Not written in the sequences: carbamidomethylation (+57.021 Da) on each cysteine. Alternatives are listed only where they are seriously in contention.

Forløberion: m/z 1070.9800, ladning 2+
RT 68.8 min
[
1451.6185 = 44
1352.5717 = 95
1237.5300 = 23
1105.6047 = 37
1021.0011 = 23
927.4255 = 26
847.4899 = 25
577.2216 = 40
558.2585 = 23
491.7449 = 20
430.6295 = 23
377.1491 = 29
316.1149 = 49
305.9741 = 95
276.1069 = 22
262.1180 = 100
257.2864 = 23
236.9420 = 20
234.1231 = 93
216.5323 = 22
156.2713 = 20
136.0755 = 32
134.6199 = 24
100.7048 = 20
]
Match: NFDEALVDYFCDEFKTK 0.90
PTMs: only the fixed ones | Calculated mass: 2139.9459 Da | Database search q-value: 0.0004 | From protein: Heat shock 70 kDa protein 4L (HSPA4L, O95757) | Organism: Homo sapiens | Order taken from the database: N1-F2, E4-A5, L6-V7, D8-F10, C11-K17
Peaks accounted for: [(136.0755, "immonium Y"), (234.1231, "a2"), (262.1180, "b2"), (316.1149, "int. DEA"), (377.1491, "b3"), (577.2216, "b5"), (927.4255, "y7"), (1352.5717, "y10")]

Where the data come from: The sample was taken from Homo sapiens. The sample: run type: fraction series; material: kidney cortex biopsy, pooled; fraction: gel slice 07. Enzyme used for proteolysis: trypsin. Data were collected on Q Exactive HF.